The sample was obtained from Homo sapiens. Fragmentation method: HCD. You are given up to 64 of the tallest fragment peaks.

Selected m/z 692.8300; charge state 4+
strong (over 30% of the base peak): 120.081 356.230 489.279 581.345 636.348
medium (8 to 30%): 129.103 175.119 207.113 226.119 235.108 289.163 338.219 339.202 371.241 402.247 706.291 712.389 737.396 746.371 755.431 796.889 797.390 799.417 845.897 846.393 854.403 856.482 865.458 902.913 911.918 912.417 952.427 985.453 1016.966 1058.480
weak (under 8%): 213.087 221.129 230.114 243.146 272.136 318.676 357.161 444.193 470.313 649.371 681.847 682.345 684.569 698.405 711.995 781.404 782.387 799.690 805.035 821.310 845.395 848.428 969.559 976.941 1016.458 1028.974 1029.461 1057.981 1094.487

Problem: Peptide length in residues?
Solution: Peptide length = 23 residues.

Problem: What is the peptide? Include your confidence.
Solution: KNIPQMSFDDTEREPDQTFSLNR
Confidence: 99%

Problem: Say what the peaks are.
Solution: 489.279 (y4); 636.348 (y5); 356.230 (b3); 120.081 (Imm-F); 581.345 (b5); 737.396 (y6); 912.417 (y15++ iso1); 226.119 (b2-NH3); 338.219 (b3-H2O); 911.918 (y15++); 402.247 (y3); 854.403 (y14++); 712.389 (b6); 339.202 (b3-NH3); 846.393 (b14++); 902.913 (y15-H2O++); 797.390 (y13++ iso1); 1058.480 (b18-NH3++); 799.417 (b7); 796.889 (y13++); 207.113 (SF-CO internal); 706.291 (PQMSFD internal); 985.453 (y16++); 175.119 (y1); 289.163 (y2); 952.427 (b16++); 1016.966 (b17++ iso1); 746.371 (y12++); 865.458 (y7); 845.897 (y14-NH3++); 235.108 (SF internal); 781.404 (b7-H2O); 1028.974 (y17++); 782.387 (b7-NH3); 848.428 (y7-NH3); 357.161 (PQM internal); 1057.981 (b18-H2O++); 976.941 (y16-NH3++); 230.114 (QT internal); 1016.458 (b17++); 243.146 (b2); 845.395 (y14-H2O++); 682.345 (y11++ iso1); 1094.487 (y18++); 681.847 (y11++); 318.676 (y5++); 213.087 (PD internal); 444.193 (PQMS internal); 272.136 (y2-NH3); 805.035 (y20+++)